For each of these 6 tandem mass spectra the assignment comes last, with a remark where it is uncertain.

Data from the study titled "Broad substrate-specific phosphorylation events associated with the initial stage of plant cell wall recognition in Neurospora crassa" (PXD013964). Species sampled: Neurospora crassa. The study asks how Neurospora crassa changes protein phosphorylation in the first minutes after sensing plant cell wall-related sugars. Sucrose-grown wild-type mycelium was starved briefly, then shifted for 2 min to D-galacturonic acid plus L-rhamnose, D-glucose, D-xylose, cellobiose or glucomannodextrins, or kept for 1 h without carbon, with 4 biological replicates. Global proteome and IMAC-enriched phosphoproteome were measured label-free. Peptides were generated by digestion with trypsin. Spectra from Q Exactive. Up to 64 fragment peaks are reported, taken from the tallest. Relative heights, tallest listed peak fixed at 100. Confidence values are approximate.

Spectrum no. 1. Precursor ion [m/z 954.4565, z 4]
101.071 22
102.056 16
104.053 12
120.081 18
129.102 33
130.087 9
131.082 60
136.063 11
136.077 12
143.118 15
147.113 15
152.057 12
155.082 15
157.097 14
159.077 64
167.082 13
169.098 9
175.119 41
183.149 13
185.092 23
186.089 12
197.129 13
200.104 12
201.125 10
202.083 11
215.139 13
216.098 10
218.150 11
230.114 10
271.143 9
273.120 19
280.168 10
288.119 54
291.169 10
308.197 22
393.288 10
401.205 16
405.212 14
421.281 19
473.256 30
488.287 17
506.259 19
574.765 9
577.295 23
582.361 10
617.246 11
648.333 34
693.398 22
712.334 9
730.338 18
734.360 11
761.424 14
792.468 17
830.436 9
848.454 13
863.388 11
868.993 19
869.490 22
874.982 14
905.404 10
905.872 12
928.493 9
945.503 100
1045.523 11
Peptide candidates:
* SNSTSS[Phospho]AITQASTSQGGVMSNPPLISGQVPSIAATNSGK at M+2 (confidence 20%)
* SNSTS[Phospho]SAITQASTSQGGVMSNPPLISGQVPSIAATNSGK at M+2 (confidence 20%)
* SNS[Phospho]TSSAITQASTSQGGVMSNPPLISGQVPSIAATNSGK at M+2 (confidence 20%)
* SNST[Phospho]SSAITQASTSQGGVMSNPPLISGQVPSIAATNSGK at M+2 (confidence 15%)
Positional isomers that this scan does not fully resolve.
Neutral mass: 3813.797 Da (M+2 peak)
Annotation (top candidate):
101.071 22 imm. Q
102.056 16 ?
104.053 12 imm. M
120.081 18 ?
129.102 33 y1-H2O
130.087 9 y1-NH3
131.082 60 ?
136.063 11 ?
136.077 12 ?
143.118 15 ?
147.113 15 y1
152.057 12 ?
155.082 15 ?
157.097 14 ?
159.077 64 ?
167.082 13 ?
169.098 9 ?
175.119 41 ?
183.149 13 ?
185.092 23 ?
186.089 12 ?
197.129 13 ?
200.104 12 ?
201.125 10 ?
202.083 11 b2
215.139 13 ?
216.098 10 ?
218.150 11 ?
230.114 10 ?
271.143 9 ?
273.120 19 SQG internal
280.168 10 ?
288.119 54 ?
291.169 10 y3
308.197 22 PPL internal
393.288 10 ?
401.205 16 ?
405.212 14 y4
421.281 19 PPLI internal
473.256 30 y10++
488.287 17 ?
506.259 19 y5
574.765 9 ?
577.295 23 y6
582.361 10 ?
617.246 11 b7-H3PO4
648.333 34 y7
693.398 22 ?
712.334 9 ?
730.338 18 b8-H3PO4
734.360 11 ?
761.424 14 y8
792.468 17 ?
830.436 9 y9-H2O
848.454 13 y9
863.388 11 ?
868.993 19 y18++
869.490 22 y18++ iso1
874.982 14 ?
905.404 10 ?
905.872 12 ?
928.493 9 ?
945.503 100 y10
1045.523 11 ?

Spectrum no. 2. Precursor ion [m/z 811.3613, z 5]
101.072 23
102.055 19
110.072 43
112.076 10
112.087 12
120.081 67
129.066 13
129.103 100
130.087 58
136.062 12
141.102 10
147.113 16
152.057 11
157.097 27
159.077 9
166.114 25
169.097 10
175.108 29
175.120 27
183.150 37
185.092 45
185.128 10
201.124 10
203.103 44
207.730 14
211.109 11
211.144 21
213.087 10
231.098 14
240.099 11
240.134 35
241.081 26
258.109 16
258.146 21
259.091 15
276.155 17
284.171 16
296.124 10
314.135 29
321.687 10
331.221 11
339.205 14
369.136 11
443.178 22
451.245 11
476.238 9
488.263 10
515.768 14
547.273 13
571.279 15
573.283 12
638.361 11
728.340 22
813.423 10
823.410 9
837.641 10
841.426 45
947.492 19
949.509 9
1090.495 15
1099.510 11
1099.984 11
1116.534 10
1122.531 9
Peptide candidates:
* TTEEQPS[Phospho]EEKPLEEKPAEEETVHEDTSSEKAAEEK at M+2 (confidence 15%)
* TTEEQPSEEKPLEEKPAEEETVHEDTSS[Phospho]EKAAEEK at M+2 (confidence 10%)
* TTEEQPSEEKPLEEKPAEEETVHEDTS[Phospho]SEKAAEEK at M+2 (confidence 10%)
* TTEEQPSEEKPLEEKPAEEET[Phospho]VHEDTSSEKAAEEK at M+2 (confidence 5%)
Positional isomers that this scan does not fully resolve.
Neutral mass: 4051.770 Da (M+2 peak)
Annotation (top candidate):
101.072 23 imm. Q
102.055 19 imm. E
110.072 43 imm. H
112.076 10 ?
112.087 12 ?
120.081 67 ?
129.066 13 ?
129.103 100 y1-H2O
130.087 58 y1-NH3
136.062 12 ?
141.102 10 ?
147.113 16 y1
152.057 11 ?
157.097 27 ?
159.077 9 ?
166.114 25 ?
169.097 10 ?
175.108 29 a2
175.120 27 ?
183.150 37 ?
185.092 45 b2-H2O
185.128 10 ?
201.124 10 ?
203.103 44 b2
207.730 14 ?
211.109 11 ?
211.144 21 ?
213.087 10 ?
231.098 14 ?
240.099 11 ?
240.134 35 ?
241.081 26 ?
258.109 16 ?
258.146 21 y2-H2O
259.091 15 ?
276.155 17 y2
284.171 16 ?
296.124 10 ?
314.135 29 b3-H2O
321.687 10 ?
331.221 11 ?
339.205 14 ?
369.136 11 ?
443.178 22 b4-H2O
451.245 11 ?
476.238 9 y4
488.263 10 ?
515.768 14 ?
547.273 13 y5
571.279 15 ?
573.283 12 ?
638.361 11 ?
728.340 22 ?
813.423 10 ?
823.410 9 ?
837.641 10 ?
841.426 45 ?
947.492 19 ?
949.509 9 ?
1090.495 15 ?
1099.510 11 ?
1099.984 11 y20-NH3++
1116.534 10 ?
1122.531 9 ?

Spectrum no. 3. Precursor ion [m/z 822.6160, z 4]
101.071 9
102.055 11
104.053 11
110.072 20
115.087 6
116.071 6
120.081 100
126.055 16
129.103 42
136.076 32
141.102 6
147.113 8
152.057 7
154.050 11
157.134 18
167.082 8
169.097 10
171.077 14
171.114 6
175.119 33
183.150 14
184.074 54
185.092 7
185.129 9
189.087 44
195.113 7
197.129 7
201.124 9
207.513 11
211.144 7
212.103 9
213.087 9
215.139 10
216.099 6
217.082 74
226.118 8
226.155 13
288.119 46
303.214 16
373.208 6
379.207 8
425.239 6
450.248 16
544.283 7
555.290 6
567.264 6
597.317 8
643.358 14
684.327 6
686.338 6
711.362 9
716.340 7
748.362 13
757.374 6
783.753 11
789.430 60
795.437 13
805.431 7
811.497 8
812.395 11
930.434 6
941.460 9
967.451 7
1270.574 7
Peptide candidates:
* SEAIASSRNS[Phospho]PLSMLS[Phospho]PKDDVETNFAFGR at M+1 (confidence 40%)
* SEAIASSRNS[Phospho]PLS[Phospho]MLSPKDDVETNFAFGR at M+1 (confidence 10%)
* SEAIAS[Phospho]SRNS[Phospho]PLSMLSPKDDVETNFAFGR at M+1 (confidence 10%)
* SEAIAS[Phospho]SRNSPLSMLS[Phospho]PKDDVETNFAFGR at M+1 (confidence 5%)
Positional isomers that this scan does not fully resolve.
Neutral mass: 3286.435 Da (M+1 peak)
Annotation (top candidate):
101.071 9 ?
102.055 11 imm. E
104.053 11 imm. M
110.072 20 ?
115.087 6 ?
116.071 6 ?
120.081 100 imm. F
126.055 16 ?
129.103 42 ?
136.076 32 ?
141.102 6 ?
147.113 8 ?
152.057 7 ?
154.050 11 ?
157.134 18 ?
167.082 8 ?
169.097 10 ?
171.077 14 ?
171.114 6 ?
175.119 33 y1
183.150 14 ?
184.074 54 ?
185.092 7 ?
185.129 9 ?
189.087 44 a2
195.113 7 ?
197.129 7 ?
201.124 9 ?
207.513 11 ?
211.144 7 ?
212.103 9 ?
213.087 9 ?
215.139 10 ?
216.099 6 ?
217.082 74 b2
226.118 8 ?
226.155 13 ?
288.119 46 b3
303.214 16 ?
373.208 6 ?
379.207 8 y3
425.239 6 ?
450.248 16 y4
544.283 7 ?
555.290 6 ?
567.264 6 ?
597.317 8 y5
643.358 14 ?
684.327 6 ?
686.338 6 ?
711.362 9 y6
716.340 7 ?
748.362 13 y13++
757.374 6 ?
783.753 11 ?
789.430 60 ?
795.437 13 ?
805.431 7 ?
811.497 8 ?
812.395 11 y7
930.434 6 ?
941.460 9 y8
967.451 7 ?
1270.574 7 y11

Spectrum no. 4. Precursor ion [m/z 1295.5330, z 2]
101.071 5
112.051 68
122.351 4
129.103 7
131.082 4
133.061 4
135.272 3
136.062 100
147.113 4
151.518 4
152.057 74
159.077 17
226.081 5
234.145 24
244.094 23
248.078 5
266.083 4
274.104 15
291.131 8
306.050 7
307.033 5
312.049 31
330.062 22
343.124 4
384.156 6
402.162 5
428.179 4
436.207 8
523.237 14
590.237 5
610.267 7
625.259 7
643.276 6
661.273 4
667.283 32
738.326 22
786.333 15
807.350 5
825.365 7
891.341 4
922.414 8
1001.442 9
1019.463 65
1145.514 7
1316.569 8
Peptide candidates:
* SADQSTAGDTQIGNGS[Phospho]PPSAGSSSDSK at M+1 (confidence 99%)
Explained intensity: 46% | Neutral mass: 2589.051 Da (M+1 peak)
Annotation:
101.071 5 imm. Q
112.051 68 ?
122.351 4 ?
129.103 7 y1-H2O
131.082 4 a2
133.061 4 ?
135.272 3 ?
136.062 100 ?
147.113 4 y1
151.518 4 ?
152.057 74 ?
159.077 17 b2
226.081 5 ?
234.145 24 y2
244.094 23 DQ internal
248.078 5 ?
266.083 4 ?
274.104 15 b3
291.131 8 ?
306.050 7 ?
307.033 5 ?
312.049 31 ?
330.062 22 ?
343.124 4 ?
384.156 6 b4-H2O
402.162 5 b4
428.179 4 ?
436.207 8 y4
523.237 14 y5
590.237 5 b6
610.267 7 y6
625.259 7 ?
643.276 6 b7-H2O
661.273 4 b7
667.283 32 y7
738.326 22 y8
786.333 15 ?
807.350 5 y9-H2O
825.365 7 y9
891.341 4 ?
922.414 8 y10
1001.442 9 y11-H2O
1019.463 65 y11
1145.514 7 y13-H3PO4
1316.569 8 y15-H3PO4

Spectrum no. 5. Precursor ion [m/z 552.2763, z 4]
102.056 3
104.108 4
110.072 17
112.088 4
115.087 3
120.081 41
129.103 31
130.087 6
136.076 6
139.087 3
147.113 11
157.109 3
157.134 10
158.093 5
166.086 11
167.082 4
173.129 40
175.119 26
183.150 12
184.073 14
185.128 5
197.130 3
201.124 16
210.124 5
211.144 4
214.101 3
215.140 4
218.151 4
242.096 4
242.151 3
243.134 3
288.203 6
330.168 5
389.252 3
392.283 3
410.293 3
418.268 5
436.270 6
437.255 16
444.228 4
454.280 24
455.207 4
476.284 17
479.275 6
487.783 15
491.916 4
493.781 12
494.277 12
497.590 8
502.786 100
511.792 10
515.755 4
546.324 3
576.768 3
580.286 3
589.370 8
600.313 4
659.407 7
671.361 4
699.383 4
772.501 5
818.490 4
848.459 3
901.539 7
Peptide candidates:
* KPLPDKAEDGTEAS[Phospho]PLSTIR at M+1 (confidence 85%)
Explained intensity: 12% | Neutral mass: 2205.076 Da (M+1 peak)
Annotation:
102.056 3 imm. E
104.108 4 ?
110.072 17 ?
112.088 4 imm. R-NH3
115.087 3 ?
120.081 41 ?
129.103 31 ?
130.087 6 ?
136.076 6 ?
139.087 3 ?
147.113 11 ?
157.109 3 y1-H2O
157.134 10 ?
158.093 5 y1-NH3
166.086 11 ?
167.082 4 ?
173.129 40 ?
175.119 26 y1
183.150 12 ?
184.073 14 ?
185.128 5 ?
197.130 3 ?
201.124 16 ?
210.124 5 ?
211.144 4 ?
214.101 3 ?
215.140 4 ?
218.151 4 ?
242.096 4 ?
242.151 3 ?
243.134 3 ?
288.203 6 y2
330.168 5 ?
389.252 3 y3
392.283 3 ?
410.293 3 ?
418.268 5 ?
436.270 6 ?
437.255 16 ?
444.228 4 ?
454.280 24 ?
455.207 4 ?
476.284 17 y4
479.275 6 ?
487.783 15 ?
491.916 4 ?
493.781 12 ?
494.277 12 ?
497.590 8 ?
502.786 100 ?
511.792 10 ?
515.755 4 ?
546.324 3 ?
576.768 3 ?
580.286 3 ?
589.370 8 y5
600.313 4 ?
659.407 7 ?
671.361 4 ?
699.383 4 ?
772.501 5 ?
818.490 4 ?
848.459 3 ?
901.539 7 ?

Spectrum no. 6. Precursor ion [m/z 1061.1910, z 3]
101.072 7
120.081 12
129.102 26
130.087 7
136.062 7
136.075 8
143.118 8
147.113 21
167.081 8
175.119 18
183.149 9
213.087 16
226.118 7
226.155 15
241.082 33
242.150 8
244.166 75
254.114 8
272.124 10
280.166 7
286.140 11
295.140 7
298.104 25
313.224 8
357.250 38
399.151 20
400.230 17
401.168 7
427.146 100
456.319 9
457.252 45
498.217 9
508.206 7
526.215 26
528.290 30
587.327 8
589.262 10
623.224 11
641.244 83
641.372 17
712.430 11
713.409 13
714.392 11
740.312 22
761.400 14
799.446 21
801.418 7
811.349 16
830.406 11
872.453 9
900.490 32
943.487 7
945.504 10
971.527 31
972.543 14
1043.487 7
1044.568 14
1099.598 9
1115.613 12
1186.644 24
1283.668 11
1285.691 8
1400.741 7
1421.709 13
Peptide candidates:
* KAIQNGT[Phospho]PLSPTLAGISS[Phospho]PSQATSALAGPGAR at M+2 (confidence 25%)
* KAIQNGT[Phospho]PLS[Phospho]PTLAGISSPSQATSALAGPGAR at M+2 (confidence 20%)
* KAIQNGTPLS[Phospho]PTLAGISS[Phospho]PSQATSALAGPGAR at M+2 (confidence 15%)
* KAIQNGT[Phospho]PLSPTLAGIS[Phospho]SPSQATSALAGPGAR at M+2 (confidence 10%)
Positional isomers that this scan does not fully resolve.
Neutral mass: 3180.551 Da (M+2 peak)
Annotation (top candidate):
101.072 7 imm. Q
120.081 12 ?
129.102 26 ?
130.087 7 ?
136.062 7 ?
136.075 8 ?
143.118 8 ?
147.113 21 ?
167.081 8 ?
175.119 18 y1
183.149 9 ?
213.087 16 ?
226.118 7 AGP internal
226.155 15 ?
241.082 33 ?
242.150 8 LAG internal
244.166 75 ?
254.114 8 ?
272.124 10 ?
280.166 7 ?
286.140 11 SPT internal
295.140 7 ?
298.104 25 ?
313.224 8 b3
357.250 38 ?
399.151 20 ?
400.230 17 y4
401.168 7 ?
427.146 100 ?
456.319 9 ?
457.252 45 y5
498.217 9 ?
508.206 7 ?
526.215 26 ?
528.290 30 y6
587.327 8 ?
589.262 10 ?
623.224 11 ?
641.244 83 ?
641.372 17 y7
712.430 11 ?
713.409 13 ?
714.392 11 ?
740.312 22 ?
761.400 14 ?
799.446 21 y9
801.418 7 ?
811.349 16 ?
830.406 11 ?
872.453 9 ?
900.490 32 y10
943.487 7 ?
945.504 10 ?
971.527 31 y11
972.543 14 ?
1043.487 7 ?
1044.568 14 ?
1099.598 9 ?
1115.613 12 ?
1186.644 24 ?
1283.668 11 y14
1285.691 8 ?
1400.741 7 ?
1421.709 13 ?